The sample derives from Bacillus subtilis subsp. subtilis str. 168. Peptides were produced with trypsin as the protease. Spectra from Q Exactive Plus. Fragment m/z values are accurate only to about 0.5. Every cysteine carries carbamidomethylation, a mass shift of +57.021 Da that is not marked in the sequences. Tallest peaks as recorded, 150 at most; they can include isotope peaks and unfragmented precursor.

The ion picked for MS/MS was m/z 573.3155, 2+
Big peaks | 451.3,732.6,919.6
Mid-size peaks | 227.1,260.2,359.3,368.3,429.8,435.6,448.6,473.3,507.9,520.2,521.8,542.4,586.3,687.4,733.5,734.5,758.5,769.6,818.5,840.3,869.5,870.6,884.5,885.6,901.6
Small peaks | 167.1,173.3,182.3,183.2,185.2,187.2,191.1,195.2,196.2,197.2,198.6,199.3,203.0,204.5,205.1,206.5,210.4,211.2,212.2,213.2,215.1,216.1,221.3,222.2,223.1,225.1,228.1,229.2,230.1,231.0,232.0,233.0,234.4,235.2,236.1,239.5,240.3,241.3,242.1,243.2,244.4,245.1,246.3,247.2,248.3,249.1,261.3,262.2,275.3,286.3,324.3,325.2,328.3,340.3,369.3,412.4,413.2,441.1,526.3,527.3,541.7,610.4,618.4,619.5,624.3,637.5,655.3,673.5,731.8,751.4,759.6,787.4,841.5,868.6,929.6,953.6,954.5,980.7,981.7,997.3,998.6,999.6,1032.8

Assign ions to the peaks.
262.2 y2+ +DK, 359.3 y3+ +P, 473.3 y4+ +N, 586.3 y5+ +I, 687.4 y6+ +T, 818.5 y7+ +M, 919.6 y8+ +T, 328.3 b3+ +ILT, 673.5 b6+ +MTI, 787.4 b7+ +N, 884.5 b8+ +P, 999.6 b9+ +D, 451.3 y8-H2O++, 507.9 y9-H2O++, 542.4 b5-H2O+, 769.6 b7-H2O+, 199.3 a2+

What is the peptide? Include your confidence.
ILTMTINPDK
Assignment confidence: very strong
Not ruled out: none found

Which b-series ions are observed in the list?
b3, b6, b7, b8 and b9.

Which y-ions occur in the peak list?
y2, y3, y4, y5, y6, y7 and y8.